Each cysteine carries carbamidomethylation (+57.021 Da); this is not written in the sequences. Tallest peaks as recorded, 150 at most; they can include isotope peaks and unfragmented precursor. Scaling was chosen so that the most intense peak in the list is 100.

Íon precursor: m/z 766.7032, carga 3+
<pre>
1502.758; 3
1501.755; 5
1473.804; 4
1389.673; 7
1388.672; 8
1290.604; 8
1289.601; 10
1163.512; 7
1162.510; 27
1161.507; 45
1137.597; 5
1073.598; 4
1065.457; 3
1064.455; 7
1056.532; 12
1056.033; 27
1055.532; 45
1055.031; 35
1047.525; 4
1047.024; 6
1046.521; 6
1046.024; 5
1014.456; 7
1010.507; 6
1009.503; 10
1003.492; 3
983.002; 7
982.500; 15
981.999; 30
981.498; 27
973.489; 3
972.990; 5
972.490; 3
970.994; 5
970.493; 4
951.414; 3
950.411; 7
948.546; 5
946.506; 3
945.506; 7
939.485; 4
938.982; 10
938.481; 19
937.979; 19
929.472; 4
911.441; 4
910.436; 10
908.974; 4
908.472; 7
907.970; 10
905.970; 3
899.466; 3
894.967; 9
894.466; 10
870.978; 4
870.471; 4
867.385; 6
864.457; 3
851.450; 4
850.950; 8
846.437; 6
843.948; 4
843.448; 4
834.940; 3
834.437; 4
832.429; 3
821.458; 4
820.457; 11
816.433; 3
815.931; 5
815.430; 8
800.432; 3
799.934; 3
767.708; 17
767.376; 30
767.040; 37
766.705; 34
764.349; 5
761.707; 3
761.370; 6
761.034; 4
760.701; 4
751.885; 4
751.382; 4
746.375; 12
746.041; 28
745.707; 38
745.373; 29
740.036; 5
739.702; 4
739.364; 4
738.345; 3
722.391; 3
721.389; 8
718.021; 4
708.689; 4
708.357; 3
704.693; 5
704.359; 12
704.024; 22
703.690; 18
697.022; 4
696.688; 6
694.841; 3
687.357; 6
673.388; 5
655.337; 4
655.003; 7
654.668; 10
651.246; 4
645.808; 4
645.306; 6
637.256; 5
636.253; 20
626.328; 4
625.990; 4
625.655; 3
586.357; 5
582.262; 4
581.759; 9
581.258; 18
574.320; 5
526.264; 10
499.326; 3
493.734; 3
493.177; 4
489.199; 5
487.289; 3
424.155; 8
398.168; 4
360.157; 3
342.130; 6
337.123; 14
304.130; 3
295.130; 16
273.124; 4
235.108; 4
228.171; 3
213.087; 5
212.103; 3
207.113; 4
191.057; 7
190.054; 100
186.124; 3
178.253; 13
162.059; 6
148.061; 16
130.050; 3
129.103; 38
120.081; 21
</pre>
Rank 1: [Acetyl]-M[Oxidation]FSSSAKIVKPNGEKPDEFE
Probability: 0.99
Formula: C101H156N24O35S | Monoisotopic mass: 2297.0886 Da | Error: -0.3 ppm | Share of listed intensity explained: 83% | Bond coverage: 17 of 19 | From protein: Small ribosomal subunit protein eS7 (RPS7, P62081) | Location: 1-20 | Taxon: Homo sapiens | Precursor neutral mass: 2297.088 Da | Order not shown by the fragments: G13-E14, P16-D17
Assigned peaks:
- 148.061: y1
- 295.130: y2
- 636.253: y5
- 764.349: y6
- 950.411: y8
- 1064.455: y9
- 1161.507: y10
- 581.258: y10^2
- 1289.601: y11
- 645.306: y11^2
- 1388.672: y12
- 694.841: y12^2
- 1501.755: y13
- 751.382: y13^2
- 815.430: y14^2
- 850.950: y15^2
- 894.466: y16^2
- 625.655: y17^3
- 981.498: y18^2
- 654.668: y18^3
- 1055.031: y19^2
- 703.690: y19^3
- 190.054: b1
- 337.123: b2
- 424.155: b3
- 910.436: b8
- 1009.503: b9
- 1137.597: b10
- 937.979: b17^2
- 130.050: y1-H2O
- 972.490: y18-H2O^2
- 972.990: y18-NH3^2
- 1046.024: y19-H2O^2
- 273.124: b2-CH4SO
- 360.157: b3-CH4SO
- 493.177: b4-H2O
- 651.246: b6-H2O
- 846.437: b8-CH4SO
- 945.506: b9-CH4SO
- 1073.598: b10-CH4SO
- 162.059: a1
- 745.373: precursor-CH4SO^3
- 760.701: precursor-H2O^3
- 766.705: precursor^3
- 207.113: internal-FS-CO
- 212.103: internal-PN
- 213.087: internal-PD
- 228.171: internal-VK
- 235.108: internal-FS
- 342.130: internal-PDE
- 398.168: internal-PNGE
- 489.199: internal-PDEF
- 526.264: internal-PNGEK
- 120.081: imm F
- 191.057: b1 M+1
- 581.759: y10^2 M+1
- 582.262: y10^2 M+2
- 625.990: y17^3 M+1
- 626.328: y17^3 M+2
- 637.256: y5 M+1
- 645.808: y11^2 M+1
- 655.003: y18^3 M+1
- 655.337: y18^3 M+2
- 704.024: y19^3 M+1
- 704.359: y19^3 M+2
- 704.693: y19^3 M+3
- 745.707: precursor-CH4SO^3 M+1
- 746.041: precursor-CH4SO^3 M+2
- 746.375: precursor-CH4SO^3 M+3
- 751.885: y13^2 M+1
- 761.034: precursor-H2O^3 M+1
- 761.370: precursor-H2O^3 M+2
- 761.707: precursor-H2O^3 M+3
- 767.040: precursor^3 M+1
- 767.376: precursor^3 M+2
- 767.708: precursor^3 M+3
- 815.931: y14^2 M+1
- 816.433: y14^2 M+2
- 851.450: y15^2 M+1
- 894.967: y16^2 M+1
- 911.441: b8 M+1
- 938.481: b17^2 M+1
- 938.982: b17^2 M+2
- 939.485: b17^2 M+3
- 946.506: b9-CH4SO M+1
- 951.414: y8 M+1
- 973.489: y18-NH3^2 M+1
- 981.999: y18^2 M+1
- 982.500: y18^2 M+2
- 983.002: y18^2 M+3
- 1010.507: b9 M+1
- 1046.521: y19-H2O^2 M+1
- 1047.024: y19-H2O^2 M+2
- 1047.525: y19-H2O^2 M+3
- 1055.532: y19^2 M+1
- 1056.033: y19^2 M+2
- 1056.532: y19^2 M+3
- 1065.457: y9 M+1
- 1162.510: y10 M+1
- 1163.512: y10 M+2
- 1290.604: y11 M+1
- 1389.673: y12 M+1
- 1502.758: y13 M+1

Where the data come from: Derived from Homo sapiens. Sample details: material: cell lysate affinity pull-down; extract: anti-HA pull-down. Proteolytic enzyme: Glu-C. Instrument and fragmentation method: Orbitrap Fusion Lumos, HCD.